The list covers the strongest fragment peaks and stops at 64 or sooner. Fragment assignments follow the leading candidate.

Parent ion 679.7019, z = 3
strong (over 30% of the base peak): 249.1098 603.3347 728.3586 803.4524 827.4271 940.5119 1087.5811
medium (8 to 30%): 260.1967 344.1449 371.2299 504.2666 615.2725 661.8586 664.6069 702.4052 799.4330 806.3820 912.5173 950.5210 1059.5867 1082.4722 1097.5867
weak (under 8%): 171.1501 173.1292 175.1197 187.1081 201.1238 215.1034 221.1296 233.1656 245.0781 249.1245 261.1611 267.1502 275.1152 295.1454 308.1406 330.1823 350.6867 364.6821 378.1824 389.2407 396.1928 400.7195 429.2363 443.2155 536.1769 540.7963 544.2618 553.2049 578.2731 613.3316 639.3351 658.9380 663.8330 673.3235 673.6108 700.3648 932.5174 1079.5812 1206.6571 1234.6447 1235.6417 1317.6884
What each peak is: 260.1967 y2 +IK; 389.2407 y3 +E; 504.2666 y4 +D; 603.3347 y5 +V; 702.4052 y6 +V; 803.4524 y7 +T; 950.5210 y8 +F; 1097.5867 y9 +F; 215.1034 b2 +DV; 615.2725 b5 +DRE; 308.1406 b5++; 728.3586 b6 +I; 364.6821 b6++; 827.4271 b7 +V; 940.5119 b8 +I; 1087.5811 b9 +F; 1234.6447 b10 +F; 371.2299 y3-H2O; 932.5174 y8-H2O; 1079.5812 y9-H2O; 1317.6884 b11-H2O; 187.1081 a2; 700.3648 a6; 799.4330 a7; 912.5173 a8; 1059.5867 a9; 1206.6571 a10; 173.1292 internal-TV-CO; 201.1238 internal-TV; 221.1296 internal-FT-CO; 233.1656 internal-IF-CO; 245.0781 internal-DE; 249.1245 internal-FT; 261.1611 internal-IF; 267.1502 internal-FF-CO; 295.1454 internal-FF; 344.1449 internal-VDE; 378.1824 internal-FFT-H2O; 396.1928 internal-FFT; 443.2155 internal-VVDE; 1235.6417 b10 13C
Ranked matches:
1) DVDREIVIFFTVVDEIK (0.99)
Modifications: none; Formula: C94H149N21O29; Monoisotopic mass: 2036.0830 Da; Mass error: +0.4 ppm; Explained intensity: 81%; Bond coverage: 12 of 16; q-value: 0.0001; Protein: Ferroxidase-like protein (FOX1, Q8LL91); Organism: Chlamydomonas reinhardtii; Precursor neutral mass: 2036.084 Da; Order taken from the database: D1-V2, D3-E5, I16-K17

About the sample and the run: The sample material stems from Chlamydomonas reinhardtii. The digesting enzyme was trypsin. MS/MS acquired on Orbitrap Exploris 480.